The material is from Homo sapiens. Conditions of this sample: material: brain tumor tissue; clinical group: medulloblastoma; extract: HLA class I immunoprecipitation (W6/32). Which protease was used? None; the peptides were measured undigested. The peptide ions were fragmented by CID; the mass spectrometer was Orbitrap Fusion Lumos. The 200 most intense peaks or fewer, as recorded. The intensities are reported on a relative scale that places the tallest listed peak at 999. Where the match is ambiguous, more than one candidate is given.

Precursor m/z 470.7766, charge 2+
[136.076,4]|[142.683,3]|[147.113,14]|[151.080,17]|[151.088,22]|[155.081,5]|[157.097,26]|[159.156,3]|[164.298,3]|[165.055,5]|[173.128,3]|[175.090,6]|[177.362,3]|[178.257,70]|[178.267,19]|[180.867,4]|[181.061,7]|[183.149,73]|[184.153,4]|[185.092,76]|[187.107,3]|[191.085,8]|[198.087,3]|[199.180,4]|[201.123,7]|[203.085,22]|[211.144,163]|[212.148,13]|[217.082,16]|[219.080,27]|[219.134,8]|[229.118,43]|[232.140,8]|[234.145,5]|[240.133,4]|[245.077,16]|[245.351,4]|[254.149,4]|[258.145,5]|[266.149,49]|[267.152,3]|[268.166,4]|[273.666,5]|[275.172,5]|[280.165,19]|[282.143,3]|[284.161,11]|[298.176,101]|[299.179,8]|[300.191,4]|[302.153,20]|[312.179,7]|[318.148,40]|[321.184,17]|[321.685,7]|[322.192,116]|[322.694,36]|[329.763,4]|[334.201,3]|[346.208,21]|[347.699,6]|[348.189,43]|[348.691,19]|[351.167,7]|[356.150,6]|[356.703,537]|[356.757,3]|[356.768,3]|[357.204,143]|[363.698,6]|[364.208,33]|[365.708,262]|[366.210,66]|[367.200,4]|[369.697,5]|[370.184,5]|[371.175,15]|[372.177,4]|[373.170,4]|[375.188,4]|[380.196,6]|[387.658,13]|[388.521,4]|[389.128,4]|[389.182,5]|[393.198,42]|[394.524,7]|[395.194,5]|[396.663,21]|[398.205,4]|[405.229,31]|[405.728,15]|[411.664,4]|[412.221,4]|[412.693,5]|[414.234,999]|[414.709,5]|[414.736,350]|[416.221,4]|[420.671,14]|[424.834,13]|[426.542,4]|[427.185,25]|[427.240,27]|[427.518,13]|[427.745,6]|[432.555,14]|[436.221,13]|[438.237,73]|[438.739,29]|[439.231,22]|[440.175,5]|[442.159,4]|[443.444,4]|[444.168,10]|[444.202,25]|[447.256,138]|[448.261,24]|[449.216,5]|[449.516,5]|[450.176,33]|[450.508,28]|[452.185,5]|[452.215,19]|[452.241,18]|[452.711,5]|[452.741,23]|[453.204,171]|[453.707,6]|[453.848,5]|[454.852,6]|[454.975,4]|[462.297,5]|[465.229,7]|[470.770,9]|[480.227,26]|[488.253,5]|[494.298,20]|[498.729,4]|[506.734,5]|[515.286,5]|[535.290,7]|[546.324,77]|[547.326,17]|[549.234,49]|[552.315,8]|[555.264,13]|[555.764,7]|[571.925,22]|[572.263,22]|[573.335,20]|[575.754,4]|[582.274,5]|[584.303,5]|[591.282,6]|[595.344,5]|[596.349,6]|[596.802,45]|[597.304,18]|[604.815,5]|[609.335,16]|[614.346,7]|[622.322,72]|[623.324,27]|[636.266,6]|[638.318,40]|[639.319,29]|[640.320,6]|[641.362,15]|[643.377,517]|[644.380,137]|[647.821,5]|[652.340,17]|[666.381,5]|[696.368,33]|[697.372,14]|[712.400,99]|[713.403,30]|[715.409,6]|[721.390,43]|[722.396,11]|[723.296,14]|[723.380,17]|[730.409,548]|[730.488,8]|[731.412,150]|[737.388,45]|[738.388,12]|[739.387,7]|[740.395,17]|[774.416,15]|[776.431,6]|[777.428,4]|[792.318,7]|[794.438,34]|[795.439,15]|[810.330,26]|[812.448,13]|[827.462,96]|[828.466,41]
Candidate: LPSPVTAQK (confidence 0.99)
Chemical formula: C42H73N11O13
Calculated mass: 939.5389 Da
Mass error: -0.3 ppm
Explained intensity: 70%
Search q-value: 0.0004
Observed mass: 939.539 Da
Marked peaks:
mz,ion
147.11,y1
157.10,internal PS-CO
173.13,internal VT-CO
183.15,a2
184.15,a2+i
185.09,internal PS
201.12,internal VT
211.14,b2
212.15,b2+i
258.15,y2-NH3
266.15,internal SPV-H2O
267.15,internal SPV-H2O+i
273.67,y5^2
275.17,y2
280.17,b3-H2O
282.14,internal PSP
284.16,internal SPV
298.18,b3
299.18,b3+i
322.19,y6^2
322.69,y6^2+i
346.21,y3
356.70,y7-H2O^2
357.20,y7-H2O^2+i
365.71,y7^2
366.21,y7^2+i
405.23,y8-H2O^2
405.73,y8-H2O^2+i
414.23,y8^2
414.74,y8^2+i
447.26,y4
448.26,y4+i
494.30,b5
546.32,y5
547.33,y5+i
595.34,b6
643.38,y6
644.38,y6+i
666.38,b7
712.40,y7-H2O
713.40,y7-H2O+i
730.41,y7
731.41,y7+i
776.43,b8-H2O
777.43,b8-H2O+i
794.44,b8
795.44,b8+i
827.46,y8
828.47,y8+i